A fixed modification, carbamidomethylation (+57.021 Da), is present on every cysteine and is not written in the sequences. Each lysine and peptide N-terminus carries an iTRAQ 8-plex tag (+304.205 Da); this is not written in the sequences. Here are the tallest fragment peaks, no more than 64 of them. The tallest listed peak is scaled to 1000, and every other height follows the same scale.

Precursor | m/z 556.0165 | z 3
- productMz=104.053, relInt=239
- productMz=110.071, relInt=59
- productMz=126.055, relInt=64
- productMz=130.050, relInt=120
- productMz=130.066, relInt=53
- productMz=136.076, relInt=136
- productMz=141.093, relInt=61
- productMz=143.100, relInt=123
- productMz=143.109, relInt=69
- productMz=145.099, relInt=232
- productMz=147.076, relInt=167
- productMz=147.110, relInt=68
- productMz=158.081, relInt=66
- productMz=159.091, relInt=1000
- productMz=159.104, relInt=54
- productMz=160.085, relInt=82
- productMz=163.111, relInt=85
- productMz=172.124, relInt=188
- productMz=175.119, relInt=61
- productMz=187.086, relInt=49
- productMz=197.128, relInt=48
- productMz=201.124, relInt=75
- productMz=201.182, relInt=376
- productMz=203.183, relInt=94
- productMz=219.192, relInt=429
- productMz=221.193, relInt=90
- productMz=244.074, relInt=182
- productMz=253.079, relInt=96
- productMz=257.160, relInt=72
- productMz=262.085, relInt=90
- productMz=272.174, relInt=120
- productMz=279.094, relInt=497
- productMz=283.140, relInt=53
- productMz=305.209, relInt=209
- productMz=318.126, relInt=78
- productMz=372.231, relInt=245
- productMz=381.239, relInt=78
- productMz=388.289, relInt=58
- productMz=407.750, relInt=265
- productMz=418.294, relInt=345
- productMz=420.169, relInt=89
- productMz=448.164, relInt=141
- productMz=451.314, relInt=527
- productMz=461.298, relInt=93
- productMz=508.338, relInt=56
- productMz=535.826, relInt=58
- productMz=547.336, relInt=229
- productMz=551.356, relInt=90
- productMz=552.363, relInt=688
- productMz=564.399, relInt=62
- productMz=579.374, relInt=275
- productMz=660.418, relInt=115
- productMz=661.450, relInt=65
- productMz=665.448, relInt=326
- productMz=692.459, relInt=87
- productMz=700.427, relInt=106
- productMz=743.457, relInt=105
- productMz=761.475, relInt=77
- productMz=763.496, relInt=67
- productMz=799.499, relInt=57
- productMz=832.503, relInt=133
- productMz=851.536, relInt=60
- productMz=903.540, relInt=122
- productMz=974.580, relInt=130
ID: LELTAAAIKQ (0.99)
Formula: C61[13C]14H132N18[15N]2O21; Monoisotopic mass: 1665.0286 Da; Matched intensity: 22%; Bonds covered: 9 of 9; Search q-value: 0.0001; From protein: Putative collagen alpha-1(V) chain isoform X2 (C7M84_023331, A0A3R7MIH1); Position in protein: 202-211; Specificity: one end was not made by the enzyme; Residues whose order the peaks leave open: none
Interpreted peaks: 130.05 (y1-NH3), 147.08 (y1), 305.21 (whole tag), 418.29 (b1), 547.34 (b2), 551.36 (y8-H2O++), 579.37 (y2), 660.42 (b3), 692.46 (y3), 743.46 (b4-H2O), 761.48 (b4), 763.50 (y4), 832.50 (b5), 903.54 (b6), 974.58 (b7)

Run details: organism=Penaeus vannamei. Recorded for this sample: material: hepatopancreas; treatment: white spot syndrome virus infection; time: 12 h post infection. Protease: trypsin. MS/MS acquired on Q Exactive HF.